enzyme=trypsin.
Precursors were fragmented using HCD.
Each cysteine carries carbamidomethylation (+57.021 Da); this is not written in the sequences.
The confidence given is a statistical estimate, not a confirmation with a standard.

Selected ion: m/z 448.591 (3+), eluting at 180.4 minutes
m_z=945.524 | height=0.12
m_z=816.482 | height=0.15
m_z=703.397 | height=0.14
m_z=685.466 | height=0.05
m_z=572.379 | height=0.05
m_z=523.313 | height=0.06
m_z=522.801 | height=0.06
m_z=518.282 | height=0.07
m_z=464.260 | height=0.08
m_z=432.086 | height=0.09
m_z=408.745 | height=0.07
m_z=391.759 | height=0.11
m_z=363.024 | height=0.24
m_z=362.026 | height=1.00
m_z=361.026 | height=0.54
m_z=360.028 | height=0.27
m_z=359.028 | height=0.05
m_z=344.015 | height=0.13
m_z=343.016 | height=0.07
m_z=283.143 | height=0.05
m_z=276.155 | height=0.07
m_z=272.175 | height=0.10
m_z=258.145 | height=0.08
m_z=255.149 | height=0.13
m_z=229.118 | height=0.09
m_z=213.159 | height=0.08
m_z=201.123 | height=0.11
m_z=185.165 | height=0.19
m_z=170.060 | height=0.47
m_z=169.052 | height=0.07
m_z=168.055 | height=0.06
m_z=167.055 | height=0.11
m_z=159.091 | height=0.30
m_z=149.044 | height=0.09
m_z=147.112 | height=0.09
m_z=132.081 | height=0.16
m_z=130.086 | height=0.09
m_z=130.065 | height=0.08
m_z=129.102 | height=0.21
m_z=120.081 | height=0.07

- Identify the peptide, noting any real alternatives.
  WLVELGKLEEK - confident, 99%

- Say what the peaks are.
  y_1-H2O	129.102
y_1-NH3	130.086
y_1	147.112
Imm-W	159.091
y_2-H2O	258.145
a_2	272.175
y_2	276.155
y_7++	408.745
y_8-H2O++	464.260
y_4	518.282
y_9++	522.801
y_6	703.397
y_7	816.482
y_8	945.524

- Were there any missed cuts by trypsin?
  missed=1; after K7.